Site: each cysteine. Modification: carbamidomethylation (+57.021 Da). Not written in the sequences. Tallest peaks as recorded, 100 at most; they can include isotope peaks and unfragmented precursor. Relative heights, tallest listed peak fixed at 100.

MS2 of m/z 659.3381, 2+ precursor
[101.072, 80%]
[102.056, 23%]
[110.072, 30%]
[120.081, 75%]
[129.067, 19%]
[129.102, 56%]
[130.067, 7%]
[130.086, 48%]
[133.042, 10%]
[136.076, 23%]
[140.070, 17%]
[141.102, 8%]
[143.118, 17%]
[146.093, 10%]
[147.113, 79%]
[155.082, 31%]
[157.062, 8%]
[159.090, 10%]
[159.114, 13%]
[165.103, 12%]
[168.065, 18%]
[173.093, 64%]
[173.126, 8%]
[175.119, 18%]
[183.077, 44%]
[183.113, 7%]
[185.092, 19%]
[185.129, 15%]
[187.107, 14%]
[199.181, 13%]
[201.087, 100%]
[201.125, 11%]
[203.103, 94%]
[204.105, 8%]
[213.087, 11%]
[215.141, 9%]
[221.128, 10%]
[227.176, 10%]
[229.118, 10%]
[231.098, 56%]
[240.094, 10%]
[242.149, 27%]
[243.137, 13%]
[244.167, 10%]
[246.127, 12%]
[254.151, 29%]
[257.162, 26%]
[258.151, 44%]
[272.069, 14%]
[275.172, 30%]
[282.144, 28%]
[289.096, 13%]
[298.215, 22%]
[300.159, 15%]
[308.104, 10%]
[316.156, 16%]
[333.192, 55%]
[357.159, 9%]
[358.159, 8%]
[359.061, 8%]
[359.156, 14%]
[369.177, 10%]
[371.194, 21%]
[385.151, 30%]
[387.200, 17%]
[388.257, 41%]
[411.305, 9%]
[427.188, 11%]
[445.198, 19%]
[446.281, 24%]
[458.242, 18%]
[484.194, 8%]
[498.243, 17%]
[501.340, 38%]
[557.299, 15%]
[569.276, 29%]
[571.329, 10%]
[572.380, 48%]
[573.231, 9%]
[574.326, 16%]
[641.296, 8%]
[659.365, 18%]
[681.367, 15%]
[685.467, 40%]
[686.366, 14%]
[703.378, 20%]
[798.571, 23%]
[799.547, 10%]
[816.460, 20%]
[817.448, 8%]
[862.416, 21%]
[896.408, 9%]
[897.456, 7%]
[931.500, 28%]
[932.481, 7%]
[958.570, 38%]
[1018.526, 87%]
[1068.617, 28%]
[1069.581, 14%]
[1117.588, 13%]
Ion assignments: 101.072 Q immonium, 102.056 a1, 129.102 y1-H2O, 130.086 y1-NH3, 147.113 y1, 159.090 W immonium, 173.093 a2, 183.077 b2-H2O, 201.087 b2, 282.144 b3-H2O, 300.159 b3, 333.192 y2, 358.159 int DLE, 369.177 b4-H2O, 371.194 int LEQ, 446.281 y3, 574.326 y4, 703.378 y5, 816.460 y6, 931.500 y7, 1018.526 y8, 1117.588 y9
Likeliest peptide: EAVSDLEQLWK
Probability: 99%
Modifications: none; Monoisotopic mass: 1316.6612 Da; Error: +0.3 ppm; Intensity explained: 36%; Backbone bonds with an ion: 9 of 10; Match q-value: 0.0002

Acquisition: The sample under study is from Rattus norvegicus. Proteolysis: trypsin. Note that the instrument was Q Exactive HF-X. Fragment peaks have been charge-reduced to 1+ wherever their charge could be determined.